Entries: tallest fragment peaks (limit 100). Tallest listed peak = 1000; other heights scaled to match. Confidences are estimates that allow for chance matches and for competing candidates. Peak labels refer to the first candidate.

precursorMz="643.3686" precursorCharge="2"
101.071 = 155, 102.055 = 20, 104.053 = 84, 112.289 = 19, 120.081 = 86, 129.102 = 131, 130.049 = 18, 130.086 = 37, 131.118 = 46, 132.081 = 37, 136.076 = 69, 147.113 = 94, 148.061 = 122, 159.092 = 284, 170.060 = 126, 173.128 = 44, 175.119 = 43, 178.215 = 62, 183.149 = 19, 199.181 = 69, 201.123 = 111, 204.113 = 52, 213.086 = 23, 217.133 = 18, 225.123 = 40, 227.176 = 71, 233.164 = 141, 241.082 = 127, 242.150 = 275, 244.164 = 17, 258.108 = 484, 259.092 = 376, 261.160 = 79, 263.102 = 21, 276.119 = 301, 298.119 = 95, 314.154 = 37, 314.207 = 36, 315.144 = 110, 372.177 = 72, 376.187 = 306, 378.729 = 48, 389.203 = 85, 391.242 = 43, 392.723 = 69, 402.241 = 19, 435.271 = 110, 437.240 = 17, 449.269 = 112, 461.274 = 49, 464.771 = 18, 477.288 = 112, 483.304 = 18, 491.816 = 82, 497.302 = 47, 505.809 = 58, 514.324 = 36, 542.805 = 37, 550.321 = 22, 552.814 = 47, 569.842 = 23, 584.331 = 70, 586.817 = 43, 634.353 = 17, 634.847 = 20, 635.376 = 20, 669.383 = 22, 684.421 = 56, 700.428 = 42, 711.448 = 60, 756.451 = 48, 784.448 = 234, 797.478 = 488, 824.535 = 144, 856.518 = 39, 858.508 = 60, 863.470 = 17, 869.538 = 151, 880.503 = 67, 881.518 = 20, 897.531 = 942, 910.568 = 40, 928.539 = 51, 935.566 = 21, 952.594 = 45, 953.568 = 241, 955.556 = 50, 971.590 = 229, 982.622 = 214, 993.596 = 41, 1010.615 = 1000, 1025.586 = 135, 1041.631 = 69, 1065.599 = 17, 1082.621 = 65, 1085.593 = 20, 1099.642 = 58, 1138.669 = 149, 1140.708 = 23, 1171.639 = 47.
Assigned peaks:
| m/z | ion |
|---|---|
| 148.061 | y1 |
| 276.119 | y2 |
| 389.203 | y3 |
| 858.508 | y7 |
| 971.590 | y8 |
| 1099.642 | y9 |
| 550.321 | y9²⁺ |
| 315.144 | b2 |
| 584.331 | b4 |
| 784.448 | b6 |
| 392.723 | b6²⁺ |
| 897.531 | b7 |
| 449.269 | b7²⁺ |
| 1010.615 | b8 |
| 505.809 | b8²⁺ |
| 1138.669 | b9 |
| 569.842 | b9²⁺ |
| 130.049 | y1-H2O |
| 258.108 | y2-H2O |
| 259.092 | y2-NH3 |
| 372.177 | y3-NH3 |
| 477.288 | y8-H2O²⁺ |
| 1082.621 | y9-NH3 |
| 298.119 | b2-NH3 |
| 880.503 | b7-NH3 |
| 993.596 | b8-NH3 |
| 497.302 | b8-NH3²⁺ |
| 756.451 | a6 |
| 869.538 | a7 |
| 982.622 | a8 |
| 634.847 | p-NH3²⁺ |
| 173.128 | int. SL-CO |
| 199.181 | int. LL-CO |
| 201.123 | int. SL |
| 227.176 | int. LL |
| 242.150 | int. QL |
| 314.207 | int. SLL |
| 101.071 | imm(Q) |
| 102.055 | imm(E) |
| 159.092 | imm(W) |
| 881.518 | b7-NH3 isotope |
Potential peptides:
1) WQLRSLLLQE, confident, 99%
Modifications: none | Calculated monoisotopic mass: 1284.7190 Da | Matched intensity: 62% | Cleavages seen: 8 of 9 | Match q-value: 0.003 | Precursor neutral mass: 1284.723 Da

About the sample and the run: Instrument: Orbitrap Fusion ETD; fragmentation: HCD. No biological sample was used; the peptides were synthesised.